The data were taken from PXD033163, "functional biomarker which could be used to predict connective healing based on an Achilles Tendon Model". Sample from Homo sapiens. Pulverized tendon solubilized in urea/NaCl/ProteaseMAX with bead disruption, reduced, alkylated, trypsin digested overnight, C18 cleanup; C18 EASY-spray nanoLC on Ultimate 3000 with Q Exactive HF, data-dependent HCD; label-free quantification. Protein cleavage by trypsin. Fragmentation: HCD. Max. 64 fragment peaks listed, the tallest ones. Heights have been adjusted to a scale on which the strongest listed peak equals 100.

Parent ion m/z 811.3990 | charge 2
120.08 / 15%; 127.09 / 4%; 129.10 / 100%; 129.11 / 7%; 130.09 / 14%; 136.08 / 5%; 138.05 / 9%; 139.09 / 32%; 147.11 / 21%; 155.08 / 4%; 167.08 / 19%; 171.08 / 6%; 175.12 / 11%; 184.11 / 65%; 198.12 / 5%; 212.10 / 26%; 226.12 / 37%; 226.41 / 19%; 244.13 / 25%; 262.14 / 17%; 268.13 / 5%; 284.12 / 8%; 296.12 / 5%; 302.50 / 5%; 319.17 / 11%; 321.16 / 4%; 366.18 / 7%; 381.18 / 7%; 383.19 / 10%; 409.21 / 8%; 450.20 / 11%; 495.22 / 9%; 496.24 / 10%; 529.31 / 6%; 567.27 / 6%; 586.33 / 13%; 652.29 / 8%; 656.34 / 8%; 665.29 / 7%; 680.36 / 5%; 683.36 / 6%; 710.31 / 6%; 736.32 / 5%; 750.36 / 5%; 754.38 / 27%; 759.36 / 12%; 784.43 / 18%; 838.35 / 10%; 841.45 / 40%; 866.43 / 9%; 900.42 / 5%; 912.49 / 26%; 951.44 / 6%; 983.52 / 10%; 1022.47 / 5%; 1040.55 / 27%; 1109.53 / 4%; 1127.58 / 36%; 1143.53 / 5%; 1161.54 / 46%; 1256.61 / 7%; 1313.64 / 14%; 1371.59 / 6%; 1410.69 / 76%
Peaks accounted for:
- 175.12: y1
- 319.17: y3
- 529.31: y5
- 586.33: y6
- 784.43: y8
- 841.45: y9
- 912.49: y10
- 983.52: y11
- 1040.55: y12
- 1127.58: y13
- 1256.61: y14
- 1313.64: y15
- 1410.69: y16
- 754.38: y17++
- 212.10: b2
- 366.18: b4
- 495.22: b5
- 710.31: b8
- 184.11: a2
- 127.09: PG-CO internal
- 155.08: PG internal
- 226.12: AGP internal
- 284.12: PGE internal
- 381.18: PPGE internal
Candidate: [Carbamidomethyl]-GPPGESGAAGPTGPIGSR
Certainty: very likely
Elemental formula: C67H108N22O25 | Error: -1.3 ppm | Matched intensity: 49% | Backbone bonds with an ion: 14 of 17 | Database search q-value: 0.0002 | Protein match: Collagen alpha-2(I) chain (COL1A2, P08123) | Position in protein: 592-609 | Order taken from the database: P11-T12, P14-I15, G16-S17